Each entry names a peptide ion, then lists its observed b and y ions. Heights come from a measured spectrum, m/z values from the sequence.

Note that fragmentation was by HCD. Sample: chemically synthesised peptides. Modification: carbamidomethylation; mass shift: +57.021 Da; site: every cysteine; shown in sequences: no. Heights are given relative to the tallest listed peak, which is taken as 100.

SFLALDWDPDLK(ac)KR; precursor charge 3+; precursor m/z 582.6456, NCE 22
1. 235.108 30 (b2)
2. 293.705 1 (y4 2+)
3. 348.192 18 (b3)
4. 399.745 11 (y6 2+)
5. 419.229 10 (b4)
6. 457.259 2 (y7 2+)
7. 532.313 3 (b5)
8. 550.298 12 (y8 2+)
9. 607.812 37 (y9 2+)
10. 647.340 1 (b6)
11. 664.354 59 (y10 2+)
12. 699.872 89 (y11 2+)
13. 756.414 100 (y12 2+)
14. 798.483 6 (y6)
15. 829.949 1 (y13 2+)
16. 913.510 1 (y7)

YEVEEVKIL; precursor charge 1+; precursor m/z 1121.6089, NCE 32
1. 293.113 74 (b2)
2. 373.281 39 (y3)
3. 392.182 58 (b3)
4. 472.349 8 (y4)
5. 521.224 50 (b4)
6. 650.267 100 (b5)
7. 730.435 7 (y6)
8. 749.335 43 (b6)
9. 829.503 8 (y7)
10. 877.430 12 (b7)
11. 990.514 87 (b8)

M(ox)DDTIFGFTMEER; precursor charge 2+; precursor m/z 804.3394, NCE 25
1. 175.119 9 (y1)
2. 263.070 13 (b2)
3. 304.162 7 (y2)
4. 378.097 11 (b3)
5. 433.204 5 (y3)
6. 479.144 28 (b4)
7. 564.245 14 (y4)
8. 592.228 12 (b5)
9. 665.292 18 (y5)
10. 739.297 6 (b6)
11. 812.361 12 (y6)
12. 869.382 62 (y7)
13. 1016.451 100 (y8)
14. 1129.535 24 (y9)
15. 1230.582 13 (y10)
16. 1345.609 7 (y11)

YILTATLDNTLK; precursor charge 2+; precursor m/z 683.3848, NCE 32
1. 147.113 4 (y1)
2. 260.197 4 (y2)
3. 277.155 100 (b2)
4. 361.245 6 (y3)
5. 390.239 10 (b3)
6. 475.287 20 (y4)
7. 491.286 4 (b4)
8. 562.324 1 (b5)
9. 590.314 17 (y5)
10. 703.398 17 (y6)
11. 804.446 41 (y7)
12. 875.483 48 (y8)
13. 976.531 69 (y9)
14. 1089.615 79 (y10)
15. 1202.699 3 (y11)

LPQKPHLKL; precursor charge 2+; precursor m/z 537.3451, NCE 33
1. 132.102 2 (y1)
2. 211.144 7 (b2)
3. 260.197 22 (y2)
4. 339.203 3 (b3)
5. 351.208 10 (b6 2+)
6. 373.281 6 (y3)
7. 407.750 2 (b7 2+)
8. 432.277 2 (y7 2+)
9. 467.298 3 (b4)
10. 471.798 12 (b8 2+)
11. 480.803 100 (y8 2+)
12. 510.340 4 (y4)
13. 607.393 27 (y5)
14. 701.409 15 (b6)
15. 735.488 16 (y6)
16. 814.493 9 (b7)
17. 863.546 13 (y7)
18. 960.599 12 (y8)

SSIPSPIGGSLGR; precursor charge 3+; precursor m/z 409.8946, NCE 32
1. 175.071 9 (b2)
2. 175.119 70 (y1)
3. 232.140 13 (y2)
4. 288.155 2 (b3)
5. 345.224 10 (y3)
6. 378.722 3 (y8 2+)
7. 432.257 10 (y4)
8. 489.278 16 (y5)
9. 546.299 100 (y6)
10. 659.383 21 (y7)
11. 756.436 1 (y8)
12. 843.468 2 (y9)